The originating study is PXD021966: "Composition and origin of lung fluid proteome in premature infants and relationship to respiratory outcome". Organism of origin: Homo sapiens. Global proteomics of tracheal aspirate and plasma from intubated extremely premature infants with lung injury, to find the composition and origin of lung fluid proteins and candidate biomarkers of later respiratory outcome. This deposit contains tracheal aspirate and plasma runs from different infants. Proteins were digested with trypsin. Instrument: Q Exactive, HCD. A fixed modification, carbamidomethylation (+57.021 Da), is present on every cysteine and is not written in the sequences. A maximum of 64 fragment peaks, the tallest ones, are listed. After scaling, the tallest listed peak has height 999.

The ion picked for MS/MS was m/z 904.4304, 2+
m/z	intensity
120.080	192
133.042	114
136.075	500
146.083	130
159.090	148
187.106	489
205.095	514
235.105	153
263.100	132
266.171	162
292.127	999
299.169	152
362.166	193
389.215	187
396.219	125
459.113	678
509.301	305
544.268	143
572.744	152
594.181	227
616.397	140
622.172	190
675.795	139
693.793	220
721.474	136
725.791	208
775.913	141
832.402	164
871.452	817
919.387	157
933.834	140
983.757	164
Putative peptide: DFVNCSTLPALNLASW, 85%
Formula: C81H122N20O25S; Matched intensity: 48%; Bond coverage: 5 of 15; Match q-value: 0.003; Source protein: Myeloperoxidase (MPO, P05164); Location: 726-741; Observed mass: 1806.846 Da; Stretches of unproven order: D1-F2, N4-L8, P9-A14
Labelled peaks:
120.08 imm F
133.04 imm C(cam)
159.09 imm W
205.10 y1
235.11 a2
263.10 b2
292.13 y2
299.17 internal ALN
362.17 b3
396.22 internal PALN
509.30 internal PALNL
871.45 y8
919.39 b8-H2O